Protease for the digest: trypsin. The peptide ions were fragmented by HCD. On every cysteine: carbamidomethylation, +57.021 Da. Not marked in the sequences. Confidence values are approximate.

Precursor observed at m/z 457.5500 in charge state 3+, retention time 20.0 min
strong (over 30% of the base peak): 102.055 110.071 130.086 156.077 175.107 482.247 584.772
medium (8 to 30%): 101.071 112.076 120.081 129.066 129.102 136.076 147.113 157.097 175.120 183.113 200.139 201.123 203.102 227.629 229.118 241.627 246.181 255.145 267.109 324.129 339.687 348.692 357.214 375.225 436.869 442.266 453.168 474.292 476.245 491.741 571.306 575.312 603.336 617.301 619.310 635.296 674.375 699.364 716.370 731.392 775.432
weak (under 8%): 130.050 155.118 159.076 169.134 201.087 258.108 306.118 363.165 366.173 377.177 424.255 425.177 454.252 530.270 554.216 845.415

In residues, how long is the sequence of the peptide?
12 residues long.

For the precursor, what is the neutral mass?
1369.628 Da [(m/z − 1.00728) × 3].

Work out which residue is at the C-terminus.
H, that is, histidine.

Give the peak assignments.
y1 156.077
y2 255.145
y4 530.270
y5 617.301
y6 716.370
y7 845.415
y8++ 491.741
y10++ 584.772
y11++ 635.296
b2 203.102
y3-NH3 366.173
a2 175.107
GEH-H2O internal 306.118
GEH internal 324.129
SFQ internal 363.165
TGEH internal 425.177
immonium Q 101.071
immonium E 102.055
immonium H 110.071
immonium F 120.081

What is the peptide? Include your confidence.
TTGEHEVSFQVH, very strong

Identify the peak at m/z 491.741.
Peak m/z 491.741 -> y8++: the last 8 residues (HEVSFQVH), charge 2+.

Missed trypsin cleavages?
No, none.

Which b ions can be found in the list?
b2.